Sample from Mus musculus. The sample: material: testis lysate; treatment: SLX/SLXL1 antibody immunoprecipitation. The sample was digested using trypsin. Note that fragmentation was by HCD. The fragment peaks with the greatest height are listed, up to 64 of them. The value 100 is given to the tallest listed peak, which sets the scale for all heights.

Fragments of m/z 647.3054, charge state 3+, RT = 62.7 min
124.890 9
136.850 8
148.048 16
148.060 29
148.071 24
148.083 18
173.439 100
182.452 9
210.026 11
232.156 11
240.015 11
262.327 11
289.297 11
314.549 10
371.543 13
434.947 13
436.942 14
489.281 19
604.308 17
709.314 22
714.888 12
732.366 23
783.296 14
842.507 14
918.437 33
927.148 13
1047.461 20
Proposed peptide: KDYSSQIAEGEQDSNLR
Match probability: 90%
Mods: none; Calculated mass: 1938.8919 Da; Error: +1.3 ppm; Intensity explained: 27%; Cleavages seen: 6 of 16; Source protein: Coiled-coil domain-containing protein 160 (Ccdc160, Q3UYG1); Order taken from the database: K1-Q6, I7-A8, G10-E11, S14-R17
Fragment ions:
ion	m/z
y4	489.28
y5 +D	604.31
y6 +Q	732.37
y8 +GE	918.44
y9 +E	1047.46
b6	709.31